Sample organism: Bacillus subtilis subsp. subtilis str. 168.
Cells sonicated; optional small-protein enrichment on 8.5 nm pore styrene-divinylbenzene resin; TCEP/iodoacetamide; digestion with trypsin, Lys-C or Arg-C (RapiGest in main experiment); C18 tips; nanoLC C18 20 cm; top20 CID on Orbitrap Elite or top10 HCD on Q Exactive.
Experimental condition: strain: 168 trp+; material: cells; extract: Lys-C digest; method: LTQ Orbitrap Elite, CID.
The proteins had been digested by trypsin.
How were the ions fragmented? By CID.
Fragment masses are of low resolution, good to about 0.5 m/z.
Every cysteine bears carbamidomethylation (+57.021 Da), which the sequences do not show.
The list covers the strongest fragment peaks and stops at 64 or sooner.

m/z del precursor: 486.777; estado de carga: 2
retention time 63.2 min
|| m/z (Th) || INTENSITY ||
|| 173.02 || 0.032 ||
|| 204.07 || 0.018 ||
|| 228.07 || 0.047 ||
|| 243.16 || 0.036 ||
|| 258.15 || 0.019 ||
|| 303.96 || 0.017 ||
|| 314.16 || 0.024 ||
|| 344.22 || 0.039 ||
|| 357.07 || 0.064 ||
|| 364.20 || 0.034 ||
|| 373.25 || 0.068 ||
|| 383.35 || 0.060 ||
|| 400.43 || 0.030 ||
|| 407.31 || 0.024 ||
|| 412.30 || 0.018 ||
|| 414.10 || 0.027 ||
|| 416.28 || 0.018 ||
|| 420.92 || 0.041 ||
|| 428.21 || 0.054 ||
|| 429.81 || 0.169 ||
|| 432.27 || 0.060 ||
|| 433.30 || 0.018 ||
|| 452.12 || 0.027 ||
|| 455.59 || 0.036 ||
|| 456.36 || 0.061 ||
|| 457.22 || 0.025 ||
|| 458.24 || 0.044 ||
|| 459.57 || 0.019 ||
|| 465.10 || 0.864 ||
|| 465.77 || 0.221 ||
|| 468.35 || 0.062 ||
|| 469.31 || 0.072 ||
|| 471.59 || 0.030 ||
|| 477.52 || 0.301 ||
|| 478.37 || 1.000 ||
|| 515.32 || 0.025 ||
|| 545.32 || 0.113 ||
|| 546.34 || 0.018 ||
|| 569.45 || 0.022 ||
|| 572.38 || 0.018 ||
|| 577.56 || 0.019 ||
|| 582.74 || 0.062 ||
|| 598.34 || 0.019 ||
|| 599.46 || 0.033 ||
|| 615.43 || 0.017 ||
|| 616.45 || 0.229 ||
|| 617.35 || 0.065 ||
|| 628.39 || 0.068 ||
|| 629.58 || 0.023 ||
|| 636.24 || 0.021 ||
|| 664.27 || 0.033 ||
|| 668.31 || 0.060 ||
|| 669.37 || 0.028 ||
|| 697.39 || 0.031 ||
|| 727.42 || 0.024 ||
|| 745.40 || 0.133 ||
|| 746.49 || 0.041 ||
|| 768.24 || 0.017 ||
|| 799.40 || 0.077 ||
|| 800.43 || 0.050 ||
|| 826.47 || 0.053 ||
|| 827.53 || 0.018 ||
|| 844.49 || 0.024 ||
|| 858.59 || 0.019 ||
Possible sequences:
- [Carbamyl]-ALEALREK (probable)
Formula: C41H73N13O14; Theoretical neutral mass: 971.5400 Da; Bond coverage: 7 of 7; From protein: Arginine--tRNA ligase (argS, P46906); Observed mass: 971.539 Da; Residues whose order the peaks leave open: none
What each peak is:
b2 228.07
y6 2+ 373.25
b4 428.21
y7 2+ 429.81
y3 432.27
y3 isotope 433.30
precursor-H2O 2+ 477.52
y4 545.32
y4 isotope 546.34
y5 616.45
y5 isotope 617.35
b6 697.39
y6-H2O 727.42
y6 745.40
y6 isotope 746.49
b7 826.47
b7 isotope 827.53